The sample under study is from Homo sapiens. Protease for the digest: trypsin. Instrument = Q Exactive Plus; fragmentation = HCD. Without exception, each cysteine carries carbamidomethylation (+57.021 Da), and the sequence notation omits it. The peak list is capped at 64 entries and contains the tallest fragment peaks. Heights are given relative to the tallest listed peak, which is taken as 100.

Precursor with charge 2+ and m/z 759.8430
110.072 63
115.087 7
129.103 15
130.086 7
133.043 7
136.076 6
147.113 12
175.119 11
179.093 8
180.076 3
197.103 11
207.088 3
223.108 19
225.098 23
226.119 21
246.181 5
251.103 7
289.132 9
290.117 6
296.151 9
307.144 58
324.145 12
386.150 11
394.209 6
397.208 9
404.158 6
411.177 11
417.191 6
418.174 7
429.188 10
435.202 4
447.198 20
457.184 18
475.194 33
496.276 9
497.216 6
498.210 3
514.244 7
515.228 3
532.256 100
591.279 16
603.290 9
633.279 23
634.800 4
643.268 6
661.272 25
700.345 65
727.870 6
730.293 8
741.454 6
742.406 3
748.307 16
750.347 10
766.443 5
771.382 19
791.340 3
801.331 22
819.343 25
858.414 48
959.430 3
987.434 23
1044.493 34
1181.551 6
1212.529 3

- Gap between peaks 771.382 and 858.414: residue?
  It works out to 87.032, which fits serine (S) (residue mass 87.032).

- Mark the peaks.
  147.11,y1
307.14,y2
435.20,y3
532.26,y4
603.29,y5
700.35,y6
771.38,y7
858.41,y8
1044.49,y9
1181.55,y10
591.28,y10²⁺
634.80,y11²⁺
251.10,b2
475.19,b4
661.27,b5
748.31,b6
819.34,b7
987.43,b9
129.10,y1-H2O
130.09,y1-NH3
289.13,y2-H2O
290.12,y2-NH3
417.19,y3-H2O
418.17,y3-NH3
514.24,y4-H2O
515.23,y4-NH3
457.18,b4-H2O
643.27,b5-H2O
730.29,b6-H2O
801.33,b7-H2O
223.11,a2
447.20,a4
633.28,a5
197.10,int(SH-CO)
207.09,int(SH-H2O)
225.10,int(SH)
226.12,int(PQ)
296.15,int(HW-CO)
324.15,int(HW)
386.15,int(PQC)
394.21,int(PAPQ)
411.18,int(SHW)
498.21,int(SHWS)
110.07,immonium H
133.04,immonium C(cam)
136.08,immonium Y

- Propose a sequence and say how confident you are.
  SYSHWSAPAPQCK
Reliability: high